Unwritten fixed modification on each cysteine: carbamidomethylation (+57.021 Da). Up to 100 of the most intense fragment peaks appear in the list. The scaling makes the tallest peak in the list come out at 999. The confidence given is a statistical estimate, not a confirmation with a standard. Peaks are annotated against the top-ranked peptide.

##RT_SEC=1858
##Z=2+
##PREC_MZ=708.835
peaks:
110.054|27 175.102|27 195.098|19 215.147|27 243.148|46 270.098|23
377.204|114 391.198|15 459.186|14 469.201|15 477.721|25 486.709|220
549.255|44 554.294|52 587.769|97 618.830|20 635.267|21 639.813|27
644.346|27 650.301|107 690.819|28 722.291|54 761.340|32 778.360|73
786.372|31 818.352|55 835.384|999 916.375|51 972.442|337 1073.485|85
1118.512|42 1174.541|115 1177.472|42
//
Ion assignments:
835.384,y8
972.442,y9
1174.541,y11
377.204,y3
650.301,y6
587.769,y11^2
1073.485,y10
778.360,y7
818.352,y8-NH3
549.255,y5
761.340,y7-NH3
477.721,y9-H2O^2
469.201,internal ETTH
Suggested sequence: LETTHGQTGDTTR
Estimated probability: 0.99
Modified residues: none | Elemental formula: C56H93N19O24 | Calculated monoisotopic mass: 1415.6641 Da | Matched intensity: 72% | Bond coverage: 8 of 12 | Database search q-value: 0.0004 | Species: Homo sapiens | Order taken from the database: L1-E2, G9-D10, T11-R13

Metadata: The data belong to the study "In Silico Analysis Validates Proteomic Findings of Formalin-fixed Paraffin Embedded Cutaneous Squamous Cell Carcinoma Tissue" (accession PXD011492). The sample was taken from Homo sapiens. The sample: material: skin tissue, formalin-fixed paraffin-embedded, laser-capture microdissected; clinical group: normal skin. Protease for the digest: trypsin. Data were collected on LTQ Orbitrap.